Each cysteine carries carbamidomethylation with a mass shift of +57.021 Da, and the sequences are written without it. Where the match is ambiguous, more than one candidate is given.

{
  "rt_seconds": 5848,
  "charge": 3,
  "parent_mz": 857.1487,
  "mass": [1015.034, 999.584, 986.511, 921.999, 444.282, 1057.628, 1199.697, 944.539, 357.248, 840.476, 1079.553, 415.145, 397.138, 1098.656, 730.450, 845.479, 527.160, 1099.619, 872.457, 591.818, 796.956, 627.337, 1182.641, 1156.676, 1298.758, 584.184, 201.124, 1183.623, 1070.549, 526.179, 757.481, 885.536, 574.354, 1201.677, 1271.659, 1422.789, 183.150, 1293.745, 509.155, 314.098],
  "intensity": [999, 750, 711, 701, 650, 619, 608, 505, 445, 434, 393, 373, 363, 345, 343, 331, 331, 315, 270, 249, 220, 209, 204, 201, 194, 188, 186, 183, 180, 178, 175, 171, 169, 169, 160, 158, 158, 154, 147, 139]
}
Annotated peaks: 357.25 y3; 444.28 y4; 757.48 y7; 885.54 y8; 999.58 y9; 1098.66 y10; 1199.70 y11; 1298.76 y12; 872.46 b11; 986.51 b13; 1271.66 b16; 840.48 y17-18^2; 1182.64 b15-18; 201.12 int VT
Likeliest peptide: VGLGGFGGAGVGGITAVTVNQSLLSPLK - probable
Mods: none | Elemental formula: C115H193N31O35 | Bond coverage: 10 of 27 | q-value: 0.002 | Protein match: Keratin, type II cytoskeletal 8 (Krt8, P11679) | Protein positions: 56-83 | Neutral mass: 2568.424 Da | Peptide ends: one end was not made by the enzyme | Order taken from the database: V1-V11, I14-A16, S22-L24, P26-K28

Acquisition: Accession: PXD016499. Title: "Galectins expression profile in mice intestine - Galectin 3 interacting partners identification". The biological material was derived from Mus musculus. Enzyme: trypsin. Acquired with HCD fragmentation.